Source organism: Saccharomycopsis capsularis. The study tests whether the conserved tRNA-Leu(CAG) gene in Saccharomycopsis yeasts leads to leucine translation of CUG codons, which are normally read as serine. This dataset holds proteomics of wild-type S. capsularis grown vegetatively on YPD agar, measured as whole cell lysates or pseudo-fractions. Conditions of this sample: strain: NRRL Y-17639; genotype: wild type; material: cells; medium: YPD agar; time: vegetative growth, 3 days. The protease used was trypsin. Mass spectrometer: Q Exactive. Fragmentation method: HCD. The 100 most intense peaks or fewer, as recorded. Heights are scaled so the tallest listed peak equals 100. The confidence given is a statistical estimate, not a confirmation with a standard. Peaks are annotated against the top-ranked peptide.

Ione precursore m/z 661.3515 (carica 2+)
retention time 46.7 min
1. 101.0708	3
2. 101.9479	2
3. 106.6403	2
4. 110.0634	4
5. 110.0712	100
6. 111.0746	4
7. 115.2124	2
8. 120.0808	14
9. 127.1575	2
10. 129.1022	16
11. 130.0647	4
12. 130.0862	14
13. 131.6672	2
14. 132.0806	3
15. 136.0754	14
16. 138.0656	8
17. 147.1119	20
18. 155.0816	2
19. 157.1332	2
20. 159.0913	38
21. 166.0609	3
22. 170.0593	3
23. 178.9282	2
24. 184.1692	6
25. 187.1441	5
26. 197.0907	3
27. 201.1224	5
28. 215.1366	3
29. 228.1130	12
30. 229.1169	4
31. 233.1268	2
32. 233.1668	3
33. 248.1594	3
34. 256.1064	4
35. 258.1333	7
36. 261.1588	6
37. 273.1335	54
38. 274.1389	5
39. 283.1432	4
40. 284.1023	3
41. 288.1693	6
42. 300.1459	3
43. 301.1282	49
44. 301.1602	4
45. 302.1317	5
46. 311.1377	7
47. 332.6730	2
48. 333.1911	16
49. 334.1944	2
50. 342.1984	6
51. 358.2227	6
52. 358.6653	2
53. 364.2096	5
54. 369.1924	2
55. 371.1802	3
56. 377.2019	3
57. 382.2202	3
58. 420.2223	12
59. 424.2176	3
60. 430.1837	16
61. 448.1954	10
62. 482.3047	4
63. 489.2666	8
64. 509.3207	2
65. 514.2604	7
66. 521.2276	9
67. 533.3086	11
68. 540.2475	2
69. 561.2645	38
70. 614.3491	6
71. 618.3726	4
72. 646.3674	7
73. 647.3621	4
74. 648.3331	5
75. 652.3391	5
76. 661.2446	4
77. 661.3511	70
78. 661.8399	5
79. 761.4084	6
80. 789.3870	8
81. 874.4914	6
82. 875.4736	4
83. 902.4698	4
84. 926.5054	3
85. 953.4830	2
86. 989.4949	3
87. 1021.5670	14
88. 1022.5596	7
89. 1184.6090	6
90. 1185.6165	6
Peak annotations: 147.1119 y1; 333.1911 y2; 420.2223 y3; 533.3086 y4; 648.3331 y5; 761.4084 y6; 874.4914 y7; 1021.5670 y8; 301.1282 b2; 448.1954 b3; 789.3870 b6; 902.4698 b7; 989.4949 b8; 129.1022 y1-H2O; 130.0862 y1-NH3; 430.1837 b3-H2O; 273.1335 a2; 652.3391 parent-H2O²⁺; 661.3511 parent²⁺; 201.1224 int LS; 229.1169 int ID; 261.1588 int FL; 283.1432 int YF-CO; 311.1377 int YF; 342.1984 int LID; 424.2176 int YFL; 489.2666 int FLID; 110.0712 immonium H; 120.0808 immonium F; 136.0754 immonium Y; 159.0913 immonium W; 111.0746 immonium H+i; 274.1389 a2+i; 302.1317 b2+i; 334.1944 y2+i
Sequence: HYFLIDLSWK [99%]
Formula: C66H92N14O15
Calculated mass: 1320.6867 Da
Intensity explained: 69%
Measured neutral mass: 1320.688 Da
Residues whose order the peaks leave open: H1-Y2